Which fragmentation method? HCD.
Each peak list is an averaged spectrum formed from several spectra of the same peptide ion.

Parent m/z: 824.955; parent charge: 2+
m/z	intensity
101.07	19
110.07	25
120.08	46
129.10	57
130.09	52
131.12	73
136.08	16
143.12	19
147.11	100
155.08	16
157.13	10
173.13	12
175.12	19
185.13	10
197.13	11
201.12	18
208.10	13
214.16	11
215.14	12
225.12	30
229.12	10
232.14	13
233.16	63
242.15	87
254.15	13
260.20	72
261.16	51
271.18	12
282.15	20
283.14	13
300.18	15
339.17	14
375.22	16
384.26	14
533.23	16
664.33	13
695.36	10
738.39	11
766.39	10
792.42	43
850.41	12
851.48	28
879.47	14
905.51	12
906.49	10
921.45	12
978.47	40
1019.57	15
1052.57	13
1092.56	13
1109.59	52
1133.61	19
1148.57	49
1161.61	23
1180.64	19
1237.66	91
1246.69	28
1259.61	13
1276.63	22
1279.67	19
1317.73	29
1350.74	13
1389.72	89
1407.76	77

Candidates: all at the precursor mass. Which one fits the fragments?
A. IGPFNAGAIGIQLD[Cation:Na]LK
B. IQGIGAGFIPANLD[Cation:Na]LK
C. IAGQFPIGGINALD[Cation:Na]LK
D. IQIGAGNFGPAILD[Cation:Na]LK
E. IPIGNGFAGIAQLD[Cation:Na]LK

Option B, IQGIGAGFIPANLD[Cation:Na]LK.

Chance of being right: 0.99
What each peak is:
- 147.11: y1
- 1237.66: y12
- 1389.72: b14
- 242.15: b2
- 1407.76: y14
- 260.20: y2
- 233.16: int(FI-CO)
- 129.10: y1-H2O
- 130.09: y1-NH3
- 261.16: int(FI)
- 120.08: F immonium
- 792.42: y7
- 225.12: b2-NH3
- 282.15: b3-NH3
- 101.07: Q immonium
- 1180.64: y11
- 533.23: int(PANLD[Cation:Na])
- 1052.57: y9
- 1350.74: y13
- 1092.56: y10-NH3
- 283.14: int(PAN)
- 271.18: a3
- 905.51: y8
- 214.16: a2
- 695.36: y6